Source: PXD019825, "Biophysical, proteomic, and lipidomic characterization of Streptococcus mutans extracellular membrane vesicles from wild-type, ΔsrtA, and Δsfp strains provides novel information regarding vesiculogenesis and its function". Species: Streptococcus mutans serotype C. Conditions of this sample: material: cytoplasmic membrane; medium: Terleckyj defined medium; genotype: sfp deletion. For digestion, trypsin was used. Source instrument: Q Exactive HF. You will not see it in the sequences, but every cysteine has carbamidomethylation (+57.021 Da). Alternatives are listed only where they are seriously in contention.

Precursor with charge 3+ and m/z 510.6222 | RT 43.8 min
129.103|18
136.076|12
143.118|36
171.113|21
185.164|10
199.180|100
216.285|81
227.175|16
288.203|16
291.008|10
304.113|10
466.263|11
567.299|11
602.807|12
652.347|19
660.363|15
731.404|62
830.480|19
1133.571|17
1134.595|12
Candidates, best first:
1. IIVASDTVAKDELR (prob. 99%)
PTMs: none | Monoisotopic mass: 1528.8461 Da | Mass error: -0.8 ppm | Bond coverage: 8 of 13 | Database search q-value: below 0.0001 | Protein's organism: Streptococcus mutans | Neutral mass: 1528.845 Da | Order not shown by the fragments: S5-D6, K10-E12, L13-R14
Identified fragments:
VA-CO internal	143.118
VA internal	171.113
a2	199.180
b2	227.175
y2	288.203
SDT internal	304.113
y8++	466.263
y10++	567.299
y11++	602.807
y12++	652.347
y5	660.363
y6	731.404
y7	830.480
y10	1133.571